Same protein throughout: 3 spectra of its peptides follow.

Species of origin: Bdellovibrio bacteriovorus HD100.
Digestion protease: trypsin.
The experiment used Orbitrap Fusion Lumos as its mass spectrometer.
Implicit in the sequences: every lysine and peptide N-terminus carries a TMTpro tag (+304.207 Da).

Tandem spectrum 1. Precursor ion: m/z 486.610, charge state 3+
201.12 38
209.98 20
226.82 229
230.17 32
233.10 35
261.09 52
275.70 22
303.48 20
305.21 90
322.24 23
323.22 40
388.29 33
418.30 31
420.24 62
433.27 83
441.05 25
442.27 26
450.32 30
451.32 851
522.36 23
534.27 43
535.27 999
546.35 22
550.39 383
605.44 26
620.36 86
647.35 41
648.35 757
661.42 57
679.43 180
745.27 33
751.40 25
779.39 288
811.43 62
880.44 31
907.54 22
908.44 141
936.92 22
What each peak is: 451.32 y1+ +K; 550.39 y2+ +V; 275.70 y2++; 679.43 y3+ +E; 420.24 b1+ +D; 535.27 b2+ +D; 648.35 b3+ +I; 779.39 b4+ +M; 908.44 b5+ +E; 661.42 y3-H2O+; 620.36 a3+; 751.40 a4+; 880.44 a5+; 233.10 ME-CO internal; 261.09 ME internal; 305.21 cleaved tag
Sequences that fit:
1. DDIMEVK | confident

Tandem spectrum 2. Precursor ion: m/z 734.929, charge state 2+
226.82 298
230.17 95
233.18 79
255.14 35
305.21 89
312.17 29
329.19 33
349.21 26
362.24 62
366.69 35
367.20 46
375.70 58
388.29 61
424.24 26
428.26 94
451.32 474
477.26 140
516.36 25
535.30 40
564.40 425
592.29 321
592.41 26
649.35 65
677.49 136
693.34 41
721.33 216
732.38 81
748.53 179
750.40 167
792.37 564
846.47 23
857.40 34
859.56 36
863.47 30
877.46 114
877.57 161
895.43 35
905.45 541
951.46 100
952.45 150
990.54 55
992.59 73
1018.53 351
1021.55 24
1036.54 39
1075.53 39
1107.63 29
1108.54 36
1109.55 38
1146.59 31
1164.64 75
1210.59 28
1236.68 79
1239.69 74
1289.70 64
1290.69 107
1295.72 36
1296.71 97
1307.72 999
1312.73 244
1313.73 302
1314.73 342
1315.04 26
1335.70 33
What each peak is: 451.32 y1+ +K; 564.40 y2+ +L; 677.49 y3+ +I; 748.53 y4+ +A; 877.57 y5+ +E; 992.59 y6+ +D; 1107.63 y7+ +D; 362.24 b1+ +G; 477.26 b2+ +D; 592.29 b3+ +D; 721.33 b4+ +E; 792.37 b5+ +A; 905.45 b6+ +I; 1018.53 b7+ +L; 859.56 y5-H2O+; 693.34 a4+; 877.46 a6+; 990.54 a7+; 305.21 cleaved tag
Sequences that fit:
1. GDDEAILK | confident
Likely co-fragmented peptide: TENTIETGVGYSTDVGPR (3+, m/z 734.04): 329.19 y3+; 428.26 y4+; 535.30 b2+; 649.35 b3+; 750.40 b4+; 863.47 b5+; 951.46 y9+

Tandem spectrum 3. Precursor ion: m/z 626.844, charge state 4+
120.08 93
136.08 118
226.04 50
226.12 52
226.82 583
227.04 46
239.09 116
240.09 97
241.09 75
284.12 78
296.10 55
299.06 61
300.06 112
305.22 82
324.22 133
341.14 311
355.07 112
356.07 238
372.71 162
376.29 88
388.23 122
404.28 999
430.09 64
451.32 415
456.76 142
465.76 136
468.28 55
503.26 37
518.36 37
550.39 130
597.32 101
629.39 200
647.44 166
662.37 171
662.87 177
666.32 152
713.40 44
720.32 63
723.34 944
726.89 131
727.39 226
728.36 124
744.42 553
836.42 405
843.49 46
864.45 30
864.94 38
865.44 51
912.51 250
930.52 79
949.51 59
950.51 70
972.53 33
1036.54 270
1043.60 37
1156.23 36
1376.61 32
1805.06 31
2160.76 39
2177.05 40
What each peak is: 451.32 y1+ +K; 550.39 y2+ +V; 647.44 y3+ +P; 324.22 y3++; 468.28 b1+ +Y; 597.32 b2+ +E; 728.36 b3+ +M; 662.37 b5++ +YK; 726.89 b6++ +E; 864.94 b8++ +FE; 120.08 F immonium; 136.08 Y immonium; 305.22 cleaved tag; 662.87 b5++ M+1; 727.39 b6++ M+1; 865.44 b8++ M+1
Sequences that fit:
1. YEMYKEFEEPVK | confident
Likely co-fragmented peptide: VPQDVSLIGYDNVR (3+, m/z 627.01): 388.23 y3+; 503.26 y4+; 629.39 b3+; 666.32 y5+; 723.34 y6+; 744.42 b4+; 836.42 y7+; 843.49 b5+; 930.52 b6+; 949.51 y8+; 1036.54 y9+; 1043.60 b7+

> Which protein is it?
S1 motif domain-containing protein (Bd0954, Q6MPA5).

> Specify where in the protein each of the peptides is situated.
YEMYKEFEEPVK (210-221), GDDEAILK (250-257), DDIMEVK (638-644).

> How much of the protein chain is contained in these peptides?
Coverage: 27 of 780 residues, 3%.